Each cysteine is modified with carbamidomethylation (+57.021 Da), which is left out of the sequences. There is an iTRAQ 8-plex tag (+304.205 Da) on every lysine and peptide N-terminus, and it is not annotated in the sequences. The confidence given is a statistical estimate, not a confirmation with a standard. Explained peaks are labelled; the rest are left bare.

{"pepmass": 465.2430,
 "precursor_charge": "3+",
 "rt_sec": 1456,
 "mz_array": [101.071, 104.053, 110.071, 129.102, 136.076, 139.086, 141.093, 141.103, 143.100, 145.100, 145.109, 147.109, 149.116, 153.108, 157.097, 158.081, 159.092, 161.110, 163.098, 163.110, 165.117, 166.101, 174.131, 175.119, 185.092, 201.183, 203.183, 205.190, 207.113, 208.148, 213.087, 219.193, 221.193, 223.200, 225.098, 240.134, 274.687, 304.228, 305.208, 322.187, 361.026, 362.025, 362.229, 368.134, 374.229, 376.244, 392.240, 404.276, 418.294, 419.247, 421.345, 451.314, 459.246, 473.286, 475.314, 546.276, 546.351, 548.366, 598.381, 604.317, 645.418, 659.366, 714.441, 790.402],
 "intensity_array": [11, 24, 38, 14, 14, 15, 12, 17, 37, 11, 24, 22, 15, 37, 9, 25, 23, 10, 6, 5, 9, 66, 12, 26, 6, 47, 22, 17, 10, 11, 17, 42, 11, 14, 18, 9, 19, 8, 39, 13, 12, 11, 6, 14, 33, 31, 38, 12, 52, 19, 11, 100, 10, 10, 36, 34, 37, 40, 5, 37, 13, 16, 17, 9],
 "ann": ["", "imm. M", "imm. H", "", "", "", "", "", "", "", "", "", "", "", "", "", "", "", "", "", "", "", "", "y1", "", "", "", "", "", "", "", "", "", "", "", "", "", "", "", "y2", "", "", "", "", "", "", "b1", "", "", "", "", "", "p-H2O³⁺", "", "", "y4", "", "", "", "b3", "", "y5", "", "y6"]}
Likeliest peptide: SPDMLAH(ox)FR
Probability correct: 0.35
Could also be: SPDM(ox)LAHFR, probability 0.10
The doubt is over which residue is modified.
Neutral mass: 1392.707 Da

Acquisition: Proteolytic enzyme: trypsin. Acquisition instrument: Q Exactive.